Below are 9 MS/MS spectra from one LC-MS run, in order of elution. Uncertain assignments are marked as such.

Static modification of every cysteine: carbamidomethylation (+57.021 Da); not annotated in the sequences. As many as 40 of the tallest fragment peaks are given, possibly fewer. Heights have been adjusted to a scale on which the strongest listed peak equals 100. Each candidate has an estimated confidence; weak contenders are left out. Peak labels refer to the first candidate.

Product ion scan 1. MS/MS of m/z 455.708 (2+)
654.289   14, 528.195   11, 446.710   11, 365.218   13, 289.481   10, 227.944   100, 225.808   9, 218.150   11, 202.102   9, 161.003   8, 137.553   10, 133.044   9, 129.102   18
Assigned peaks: 129.102 y1-18 | 133.044 imm(C(cam)) | 218.150 y2 | 365.218 y3 | 446.710 prec-18(2+) | 528.195 b4-18 | 654.289 y5
Putative IDs:
- QQCEFAK - 85%
Share of listed intensity explained: 37% | Backbone bonds with an ion: 3 of 6

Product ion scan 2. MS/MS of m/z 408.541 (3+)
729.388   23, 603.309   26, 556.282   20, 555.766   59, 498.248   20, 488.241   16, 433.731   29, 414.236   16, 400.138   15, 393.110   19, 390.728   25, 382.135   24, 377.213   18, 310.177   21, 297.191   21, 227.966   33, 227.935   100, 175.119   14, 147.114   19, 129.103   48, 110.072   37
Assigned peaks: 110.072 imm(H) | 129.103 y1-18 | 147.114 y1 | 310.177 y2 | 382.135 internal-DEH | 433.731 y6(2+) | 498.248 y7(2+) | 555.766 y8(2+) | 729.388 y5
Putative IDs:
- LDEHYQKYK - 98%
Share of listed intensity explained: 46% | Backbone bonds with an ion: 6 of 8

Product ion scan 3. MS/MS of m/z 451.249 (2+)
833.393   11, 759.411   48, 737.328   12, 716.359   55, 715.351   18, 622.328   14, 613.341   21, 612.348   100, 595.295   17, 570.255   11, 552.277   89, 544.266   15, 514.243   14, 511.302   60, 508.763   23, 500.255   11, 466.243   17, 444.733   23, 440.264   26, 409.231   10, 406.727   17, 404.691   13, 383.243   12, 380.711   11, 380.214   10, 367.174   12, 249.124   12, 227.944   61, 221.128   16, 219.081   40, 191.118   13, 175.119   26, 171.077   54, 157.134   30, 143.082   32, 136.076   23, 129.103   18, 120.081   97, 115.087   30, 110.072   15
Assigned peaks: 110.072 imm(H) | 115.087 a2 | 120.081 imm(F) | 129.103 y1-18 | 143.082 b2 | 367.174 internal-TAGH | 380.214 y7(2+) | 383.243 y3 | 406.727 y8-18(2+) | 440.264 y4 | 511.302 y5 | 612.348 y6 | 759.411 y7
Putative IDs:
- AAFTAGHVK - 90%
Share of listed intensity explained: 42% | Backbone bonds with an ion: 5 of 8 | From protein: Enolase-phosphatase E1 (Enoph1, A0AAX6QZ54)

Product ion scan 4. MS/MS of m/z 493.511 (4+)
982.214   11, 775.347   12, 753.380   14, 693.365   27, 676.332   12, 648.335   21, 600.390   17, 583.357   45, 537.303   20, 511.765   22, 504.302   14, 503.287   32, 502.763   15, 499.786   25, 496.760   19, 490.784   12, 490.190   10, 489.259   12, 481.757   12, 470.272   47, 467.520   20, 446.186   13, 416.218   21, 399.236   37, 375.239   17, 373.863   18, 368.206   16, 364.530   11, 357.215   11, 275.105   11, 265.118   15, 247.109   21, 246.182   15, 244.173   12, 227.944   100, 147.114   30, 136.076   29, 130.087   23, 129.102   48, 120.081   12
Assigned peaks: no ion series assigned
Putative IDs: unknown

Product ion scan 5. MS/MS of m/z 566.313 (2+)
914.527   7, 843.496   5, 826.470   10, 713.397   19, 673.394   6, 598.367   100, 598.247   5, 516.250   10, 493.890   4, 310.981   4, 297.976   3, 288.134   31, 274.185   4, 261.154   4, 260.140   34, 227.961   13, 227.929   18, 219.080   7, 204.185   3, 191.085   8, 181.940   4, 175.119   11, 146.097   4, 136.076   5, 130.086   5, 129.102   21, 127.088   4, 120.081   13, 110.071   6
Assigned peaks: no ion series assigned
Putative IDs: no confident match

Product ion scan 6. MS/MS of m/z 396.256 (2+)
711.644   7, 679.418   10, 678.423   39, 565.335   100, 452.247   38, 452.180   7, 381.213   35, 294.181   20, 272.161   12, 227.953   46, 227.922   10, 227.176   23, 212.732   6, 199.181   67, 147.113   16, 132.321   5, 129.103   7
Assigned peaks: 129.103 y1-18 | 147.113 y1 | 199.181 a2 | 227.176 b2 | 272.161 internal-LAS | 294.181 y2 | 381.213 y3 | 452.247 y4 | 565.335 y5 | 678.423 y6
Putative IDs:
- LLLASFK - 98%
Share of listed intensity explained: 80% | Backbone bonds with an ion: 6 of 6

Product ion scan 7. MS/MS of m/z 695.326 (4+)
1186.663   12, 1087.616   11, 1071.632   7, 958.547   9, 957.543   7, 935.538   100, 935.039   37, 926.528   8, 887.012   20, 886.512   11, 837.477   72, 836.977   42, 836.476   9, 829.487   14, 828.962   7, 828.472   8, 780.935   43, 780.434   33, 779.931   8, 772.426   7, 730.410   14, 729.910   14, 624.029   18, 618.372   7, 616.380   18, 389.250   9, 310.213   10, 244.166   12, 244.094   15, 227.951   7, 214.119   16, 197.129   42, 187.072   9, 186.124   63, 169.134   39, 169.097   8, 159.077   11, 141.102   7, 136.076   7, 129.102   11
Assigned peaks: no ion series assigned
Putative IDs: no peptide assigned

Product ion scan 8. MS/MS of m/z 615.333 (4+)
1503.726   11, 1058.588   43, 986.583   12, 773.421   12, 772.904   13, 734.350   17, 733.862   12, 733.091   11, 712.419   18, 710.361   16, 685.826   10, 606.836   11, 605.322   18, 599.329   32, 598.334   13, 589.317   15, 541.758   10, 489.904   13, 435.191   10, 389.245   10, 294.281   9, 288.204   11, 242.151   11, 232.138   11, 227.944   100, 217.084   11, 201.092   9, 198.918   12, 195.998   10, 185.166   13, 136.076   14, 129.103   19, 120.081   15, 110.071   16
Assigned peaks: 110.071 imm(H) | 136.076 imm(Y) | 389.245 y3 | 589.317 y11-18(2+) | 598.334 y11(2+) | 599.329 b6 | 605.322 y5 | 712.419 b7 | 772.904 y14(2+) | 1058.588 y10
Putative IDs:
- RLQGSGITTYSVHPGSVISELTR - 90%
Share of listed intensity explained: 34% | Backbone bonds with an ion: 7 of 22

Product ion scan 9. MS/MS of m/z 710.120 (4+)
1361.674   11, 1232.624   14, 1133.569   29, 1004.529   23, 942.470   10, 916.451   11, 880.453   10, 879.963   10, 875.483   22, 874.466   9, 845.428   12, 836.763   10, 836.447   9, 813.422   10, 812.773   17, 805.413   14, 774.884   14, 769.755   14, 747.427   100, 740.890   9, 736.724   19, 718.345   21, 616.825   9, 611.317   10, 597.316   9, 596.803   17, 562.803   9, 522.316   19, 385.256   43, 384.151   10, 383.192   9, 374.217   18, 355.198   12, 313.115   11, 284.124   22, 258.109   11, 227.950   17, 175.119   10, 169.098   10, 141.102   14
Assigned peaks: 175.119 y1 | 313.115 b3-18 | 384.151 b4-18 | 596.803 y9(2+) | 718.345 y5 | 736.724 y19(3+) | 769.755 y20(3+) | 774.884 y13(2+) | 812.773 y21(3+) | 836.447 y22(3+) | 874.466 y23(3+) | 879.963 y15(2+) | 916.451 y7
Putative IDs:
- ESNAEVPRPVPLIGADYIPTEEERR - 90%
Share of listed intensity explained: 26% | Backbone bonds with an ion: 11 of 24 | From protein: OCIA domain-containing protein 1 (Ociad1, A0AAX6TDM6)

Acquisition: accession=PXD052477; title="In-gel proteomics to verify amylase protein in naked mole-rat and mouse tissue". The study covers Mus musculus and Heterocephalus glaber. Sample conditions: extract: in-gel tryptic digest. The protease used was trypsin. For these measurements the instrument was Orbitrap Exploris 480 and fragmentation was done by HCD.